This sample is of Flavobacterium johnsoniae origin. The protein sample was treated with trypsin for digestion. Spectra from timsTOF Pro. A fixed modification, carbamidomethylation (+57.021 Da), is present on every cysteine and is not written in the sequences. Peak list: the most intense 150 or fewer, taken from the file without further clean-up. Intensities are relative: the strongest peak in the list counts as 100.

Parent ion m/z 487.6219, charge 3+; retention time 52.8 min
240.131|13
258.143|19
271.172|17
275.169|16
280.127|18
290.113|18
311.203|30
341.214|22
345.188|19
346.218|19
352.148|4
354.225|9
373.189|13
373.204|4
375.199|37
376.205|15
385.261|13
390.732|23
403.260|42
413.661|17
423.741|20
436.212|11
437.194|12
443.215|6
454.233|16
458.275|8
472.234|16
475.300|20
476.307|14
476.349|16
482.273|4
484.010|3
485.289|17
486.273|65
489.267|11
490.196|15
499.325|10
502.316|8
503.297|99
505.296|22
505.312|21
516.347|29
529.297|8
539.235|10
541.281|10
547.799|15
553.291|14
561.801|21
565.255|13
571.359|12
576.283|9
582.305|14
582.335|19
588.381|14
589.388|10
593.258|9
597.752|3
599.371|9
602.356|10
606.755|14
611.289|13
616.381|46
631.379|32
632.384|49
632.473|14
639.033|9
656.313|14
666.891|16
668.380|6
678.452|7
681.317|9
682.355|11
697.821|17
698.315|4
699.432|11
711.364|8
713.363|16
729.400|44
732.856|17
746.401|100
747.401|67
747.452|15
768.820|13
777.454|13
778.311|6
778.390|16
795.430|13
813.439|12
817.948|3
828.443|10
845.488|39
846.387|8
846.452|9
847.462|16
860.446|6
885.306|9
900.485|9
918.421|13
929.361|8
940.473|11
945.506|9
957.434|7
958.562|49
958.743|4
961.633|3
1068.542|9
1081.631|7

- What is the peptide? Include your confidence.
  KFNLLVDDLKQK
Reliability: very high
Alternatives: n/a

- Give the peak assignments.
  258.143 [y2-NH3] | 275.169 [y2] | 373.189 [b3-NH3] | 403.260 [y3] | 443.215 [int(LVDD)] | 475.300 [a4] | 485.289 [b4-H2O] | 499.325 [y4-NH3] | 503.297 [b4] | 516.347 [y4] | 616.381 [b5] | 631.379 [y5] | 666.891 [y11++] | 746.401 [y6] | 747.401 [y6 isotope] | 813.439 [b7-NH3] | 828.443 [y7-NH3] | 845.488 [y7] | 945.506 [b8] | 958.562 [y8]

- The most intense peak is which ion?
  The annotation at m/z 746.401 is y6, which stands for the last 6 residues (DDLKQK), charge 1+.

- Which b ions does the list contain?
  b4, b5 and b8.